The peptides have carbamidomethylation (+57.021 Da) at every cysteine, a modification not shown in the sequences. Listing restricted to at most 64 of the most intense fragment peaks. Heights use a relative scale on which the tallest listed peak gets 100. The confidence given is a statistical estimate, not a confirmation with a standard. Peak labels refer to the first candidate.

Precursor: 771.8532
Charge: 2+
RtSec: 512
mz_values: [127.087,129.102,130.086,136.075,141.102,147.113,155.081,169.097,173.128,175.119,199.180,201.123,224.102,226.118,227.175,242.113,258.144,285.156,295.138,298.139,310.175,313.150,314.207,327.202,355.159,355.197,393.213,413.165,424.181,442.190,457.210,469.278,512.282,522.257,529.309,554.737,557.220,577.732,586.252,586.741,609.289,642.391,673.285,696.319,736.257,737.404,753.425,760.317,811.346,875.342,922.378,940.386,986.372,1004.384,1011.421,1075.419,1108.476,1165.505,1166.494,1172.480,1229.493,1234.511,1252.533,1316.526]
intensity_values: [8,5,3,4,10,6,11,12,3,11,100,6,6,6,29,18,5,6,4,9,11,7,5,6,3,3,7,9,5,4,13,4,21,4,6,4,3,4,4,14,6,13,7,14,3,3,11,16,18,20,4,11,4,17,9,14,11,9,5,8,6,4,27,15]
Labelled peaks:
ion	m/z
internal-GP-CO	127.087
y(1)-H2O	129.102
y(1)-NH3	130.086
Y immonium	136.075
internal-PA-CO	141.102
y(1)	147.113
internal-GP	155.081
internal-PA	169.097
internal-IS-CO	173.128
a(2)	199.180
internal-IS	201.123
internal-SGP-H2O	224.102
internal-GPA	226.118
b(2)	227.175
internal-SGP	242.113
internal-ISG	258.144
internal-PAE	298.139
y(2)	310.175
internal-SGPA	313.150
b(3)	314.207
internal-GPAE	355.159
internal-ISGP	355.197
y(3)-CH4SO	393.213
internal-PAED	413.165
y(3)	457.210
y(4)-CH4SO	522.257
y(10)-H2O++	577.732
y(4)	586.252
y(10)++	586.741
y(5)-CH4SO	609.289
y(5)	673.285
y(6)-CH4SO	696.319
y(6)	760.317
y(7)-CH4SO	811.346
y(7)	875.342
y(8)-CH4SO	940.386
y(8)-H2O	986.372
y(8)	1004.384
y(9)-CH4SO	1011.421
y(9)	1075.419
y(10)-CH4SO	1108.476
y(11)-CH4SO	1165.505
y(10)	1172.480
y(11)	1229.493
y(12)-CH4SO	1252.533
y(12)	1316.526
Peptide matches:
1) IISGPAEDSSEM(ox)YK: 0.99
Monoisotopic mass: 1541.6919 Da
Share of listed intensity explained: 82%
Bond coverage: 12 of 13
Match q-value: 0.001
Residues the ladder does not order: none

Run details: Protease: trypsin. Precursors were fragmented using HCD; instrument: Q Exactive HF.